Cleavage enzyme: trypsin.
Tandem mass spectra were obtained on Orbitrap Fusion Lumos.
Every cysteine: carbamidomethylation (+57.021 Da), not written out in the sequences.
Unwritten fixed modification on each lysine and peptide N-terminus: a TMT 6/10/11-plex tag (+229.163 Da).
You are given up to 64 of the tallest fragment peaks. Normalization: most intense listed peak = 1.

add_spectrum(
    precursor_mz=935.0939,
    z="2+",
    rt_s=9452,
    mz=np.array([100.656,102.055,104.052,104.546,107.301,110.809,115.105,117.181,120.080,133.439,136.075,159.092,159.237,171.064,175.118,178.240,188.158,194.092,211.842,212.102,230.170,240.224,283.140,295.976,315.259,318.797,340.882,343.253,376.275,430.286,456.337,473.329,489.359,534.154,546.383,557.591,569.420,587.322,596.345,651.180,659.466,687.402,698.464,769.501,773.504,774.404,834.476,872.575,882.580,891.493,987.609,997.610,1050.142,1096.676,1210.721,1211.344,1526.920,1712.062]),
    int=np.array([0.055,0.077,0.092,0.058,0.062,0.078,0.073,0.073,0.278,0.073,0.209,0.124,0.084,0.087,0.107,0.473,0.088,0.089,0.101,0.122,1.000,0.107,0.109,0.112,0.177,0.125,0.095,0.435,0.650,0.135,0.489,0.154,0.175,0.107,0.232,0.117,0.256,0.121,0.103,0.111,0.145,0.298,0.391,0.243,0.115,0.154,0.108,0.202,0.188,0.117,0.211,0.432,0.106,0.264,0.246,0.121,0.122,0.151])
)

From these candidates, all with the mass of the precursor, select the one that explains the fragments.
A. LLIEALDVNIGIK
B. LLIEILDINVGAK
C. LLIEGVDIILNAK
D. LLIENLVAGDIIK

The answer is A. Matched b and y ions: 17 for A, 6 for B, 6 for C and 7 for D.

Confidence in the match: confident
Peaks accounted for: E immonium at 102.055; cleaved tag at 230.170; a1 at 315.259; b1 at 343.253; y1 at 376.275; b2 at 456.337; y2 at 489.359; y3 at 546.383; b3 at 569.420; y4 at 659.466; b4 at 698.464; b5 at 769.501; y5 at 773.504; y6 at 872.575; b6 at 882.580; y7 at 987.609; b7 at 997.610; b8 at 1096.676; b9 at 1210.721; y12 at 1526.920